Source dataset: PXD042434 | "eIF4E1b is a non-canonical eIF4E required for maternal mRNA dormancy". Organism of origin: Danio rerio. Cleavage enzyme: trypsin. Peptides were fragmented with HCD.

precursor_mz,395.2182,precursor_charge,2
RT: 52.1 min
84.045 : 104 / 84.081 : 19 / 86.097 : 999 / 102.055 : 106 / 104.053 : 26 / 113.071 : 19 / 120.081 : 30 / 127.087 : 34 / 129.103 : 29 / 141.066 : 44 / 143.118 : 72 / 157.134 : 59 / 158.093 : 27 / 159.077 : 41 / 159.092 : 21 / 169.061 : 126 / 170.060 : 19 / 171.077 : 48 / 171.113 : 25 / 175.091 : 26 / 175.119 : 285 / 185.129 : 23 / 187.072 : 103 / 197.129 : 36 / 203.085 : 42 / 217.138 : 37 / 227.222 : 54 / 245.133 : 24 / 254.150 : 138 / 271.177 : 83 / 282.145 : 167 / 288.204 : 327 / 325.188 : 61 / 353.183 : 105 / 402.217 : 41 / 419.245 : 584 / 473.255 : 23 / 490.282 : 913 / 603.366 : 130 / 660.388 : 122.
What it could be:
  EGLAMLR (confidence 0.99)
Chemical formula: C33H60N10O10S
Share of listed intensity explained: 89%
Protein match: Aspartate--tRNA ligase, cytoplasmic (dars1, A0AUR8)
Species: Danio rerio
Fragment ions: [(84.045, "imm(E-H2O)"), (86.097, "imm(L/I)"), (102.055, "a1"), (104.053, "imm(M)"), (143.118, "internal GL-CO"), (157.134, "internal LA-CO"), (158.093, "y1-NH3"), (159.077, "a2"), (169.061, "b2-H2O"), (171.113, "internal GL"), (175.091, "internal AM-CO"), (175.119, "y1"), (185.129, "internal LA"), (187.072, "b2"), (203.085, "internal AM"), (217.138, "internal ML-CO"), (245.133, "internal ML"), (271.177, "y2-NH3"), (282.145, "b3-H2O"), (288.204, "y2"), (353.183, "b4-H2O"), (402.217, "y3-NH3"), (419.245, "y3"), (473.255, "y4-NH3"), (490.282, "y4"), (603.366, "y5"), (660.388, "y6")]